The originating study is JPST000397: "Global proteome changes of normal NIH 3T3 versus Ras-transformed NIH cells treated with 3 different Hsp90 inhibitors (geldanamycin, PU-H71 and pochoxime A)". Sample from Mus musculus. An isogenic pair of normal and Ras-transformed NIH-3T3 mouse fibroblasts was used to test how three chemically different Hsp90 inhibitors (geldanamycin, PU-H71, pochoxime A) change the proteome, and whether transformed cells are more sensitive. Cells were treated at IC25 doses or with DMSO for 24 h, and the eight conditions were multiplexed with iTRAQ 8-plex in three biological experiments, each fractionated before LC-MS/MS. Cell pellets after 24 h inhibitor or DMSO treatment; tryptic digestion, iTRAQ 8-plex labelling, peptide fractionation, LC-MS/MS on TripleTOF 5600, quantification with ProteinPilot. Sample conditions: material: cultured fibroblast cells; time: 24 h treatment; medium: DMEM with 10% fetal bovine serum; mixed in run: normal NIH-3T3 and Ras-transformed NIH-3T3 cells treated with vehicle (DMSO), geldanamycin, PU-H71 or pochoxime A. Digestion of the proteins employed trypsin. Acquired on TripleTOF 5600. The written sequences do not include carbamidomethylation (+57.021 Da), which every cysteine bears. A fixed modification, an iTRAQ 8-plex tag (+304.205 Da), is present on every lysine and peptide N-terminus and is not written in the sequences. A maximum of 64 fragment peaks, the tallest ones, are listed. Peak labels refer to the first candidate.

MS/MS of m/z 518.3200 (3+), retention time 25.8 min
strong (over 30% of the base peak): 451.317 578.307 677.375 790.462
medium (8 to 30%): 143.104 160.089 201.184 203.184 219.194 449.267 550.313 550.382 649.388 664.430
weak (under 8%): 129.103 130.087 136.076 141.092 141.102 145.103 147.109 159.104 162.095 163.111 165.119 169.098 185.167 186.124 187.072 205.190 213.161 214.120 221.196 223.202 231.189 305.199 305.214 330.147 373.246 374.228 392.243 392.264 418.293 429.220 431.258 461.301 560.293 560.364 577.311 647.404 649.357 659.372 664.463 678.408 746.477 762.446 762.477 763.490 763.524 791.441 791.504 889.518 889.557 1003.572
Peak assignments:
int. VN-28	186.124
int. GE	187.072
int. VL	213.161
int. VN	214.120
cleaved tag	305.214
b_1	392.243
b_2-18	431.258
b_2	449.267
y_1	451.317
a_3	550.313
y_2	550.382
b_3-18	560.293
b_3	578.307
y_3-17	647.404
b_4-18	659.372
y_3	664.430
b_4	677.375
y_4-17	746.477
y_4	763.490
b_5	790.462
b_6	889.518
b_7	1003.572
Assignment: SGEVLVNVK
Match confidence: 0.99
Chemical formula: C55[13C]14H121N17[15N]2O20
Explained intensity: 67%
Bond coverage: 8 of 8
From protein: Eukaryotic translation initiation factor 3 subunit I (Eif3i, Q9QZD9)
Observed mass: 1551.938 Da
Stretches of unproven order: none